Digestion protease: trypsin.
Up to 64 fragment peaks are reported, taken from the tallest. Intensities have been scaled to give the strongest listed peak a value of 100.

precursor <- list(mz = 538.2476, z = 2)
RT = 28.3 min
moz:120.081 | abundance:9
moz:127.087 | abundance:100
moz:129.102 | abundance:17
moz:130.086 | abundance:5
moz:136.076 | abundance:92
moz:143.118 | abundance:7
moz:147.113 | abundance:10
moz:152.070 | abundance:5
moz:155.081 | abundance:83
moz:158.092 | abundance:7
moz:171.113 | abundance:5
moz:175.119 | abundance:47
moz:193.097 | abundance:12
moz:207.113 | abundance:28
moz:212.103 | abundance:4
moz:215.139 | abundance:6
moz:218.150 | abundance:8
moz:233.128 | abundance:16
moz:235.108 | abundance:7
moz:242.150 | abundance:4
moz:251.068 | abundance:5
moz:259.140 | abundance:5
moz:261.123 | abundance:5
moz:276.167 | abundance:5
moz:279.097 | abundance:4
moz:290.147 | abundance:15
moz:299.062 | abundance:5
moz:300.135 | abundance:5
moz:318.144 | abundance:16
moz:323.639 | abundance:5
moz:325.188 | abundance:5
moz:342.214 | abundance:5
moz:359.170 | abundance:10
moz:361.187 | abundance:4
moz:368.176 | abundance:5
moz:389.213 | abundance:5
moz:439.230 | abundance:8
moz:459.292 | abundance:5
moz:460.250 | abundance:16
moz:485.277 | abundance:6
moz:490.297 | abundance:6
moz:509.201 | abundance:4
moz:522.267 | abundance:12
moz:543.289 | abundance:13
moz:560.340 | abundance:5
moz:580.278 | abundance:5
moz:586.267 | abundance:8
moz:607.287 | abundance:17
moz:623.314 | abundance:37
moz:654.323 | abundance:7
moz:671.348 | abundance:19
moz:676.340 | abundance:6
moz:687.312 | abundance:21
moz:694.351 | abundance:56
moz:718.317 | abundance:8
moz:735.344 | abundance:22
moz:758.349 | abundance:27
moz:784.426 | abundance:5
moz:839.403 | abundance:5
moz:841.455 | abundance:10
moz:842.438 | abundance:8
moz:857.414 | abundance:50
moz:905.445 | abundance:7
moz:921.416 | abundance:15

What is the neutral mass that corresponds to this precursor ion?
Multiplying (m/z − 1.00728) by 2 gives a neutral mass of 1074.481 Da.

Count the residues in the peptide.
A total of 9 residues.

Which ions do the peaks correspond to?
175.119 is y1 +R, 276.167 is y2 +T, 439.230 is y3 +Y, 586.267 is y4 +M[Oxidation], 687.312 is y5 +T, 758.349 is y6 +A, 921.416 is y7 +Y, 155.081 is b2 +GP, 318.144 is b3 +Y, 158.092 is y1-17, 259.140 is y2-17, 522.267 is y4-64, 623.314 is y5-64, 694.351 is y6-64, 857.414 is y7-64, 300.135 is b3-18, 127.087 is a2, 290.147 is a3, 207.113 is internal-YA-28, 233.128 is internal-PY-28, 235.108 is internal-YA, 261.123 is internal-PY, 136.076 is imm Y

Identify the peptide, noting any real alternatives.
GPYATM[Oxidation]YTR (99%)